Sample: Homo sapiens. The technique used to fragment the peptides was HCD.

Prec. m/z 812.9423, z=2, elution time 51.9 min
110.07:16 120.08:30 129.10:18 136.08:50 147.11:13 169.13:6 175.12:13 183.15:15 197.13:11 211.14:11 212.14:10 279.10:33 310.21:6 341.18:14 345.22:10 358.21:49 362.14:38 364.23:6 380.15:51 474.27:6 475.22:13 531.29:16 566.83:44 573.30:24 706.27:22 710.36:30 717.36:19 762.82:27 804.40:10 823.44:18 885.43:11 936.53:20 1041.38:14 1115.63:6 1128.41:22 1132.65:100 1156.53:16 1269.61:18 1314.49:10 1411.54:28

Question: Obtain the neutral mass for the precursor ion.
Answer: The value is 1623.870 Da, the product of (m/z − 1.00728) and 2.

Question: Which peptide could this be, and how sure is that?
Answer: {"YDTLPVLIHGNGPTK": "99%"}

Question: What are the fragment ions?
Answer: 1132.65 = y11; 380.15 = b3; 136.08 = imm. Y; 566.83 = y11^2; 362.14 = b3-H2O; 279.10 = b2; 710.36 = y7; 573.30 = y6; 936.53 = y9; 129.10 = y1-H2O; 823.44 = y8; 110.07 = imm. H; 183.15 = internal LP-CO; 475.22 = b4-H2O; 147.11 = y1; 197.13 = internal PV; 211.14 = internal LP; 310.21 = internal LPV; 364.23 = internal LIH; 1115.63 = y11-NH3; 169.13 = internal PV-CO

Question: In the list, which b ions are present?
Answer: b2 and b3.

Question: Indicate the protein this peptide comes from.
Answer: Procollagen-lysine,2-oxoglutarate 5-dioxygenase 1 (PLOD1, Q02809), residues 233 to 247.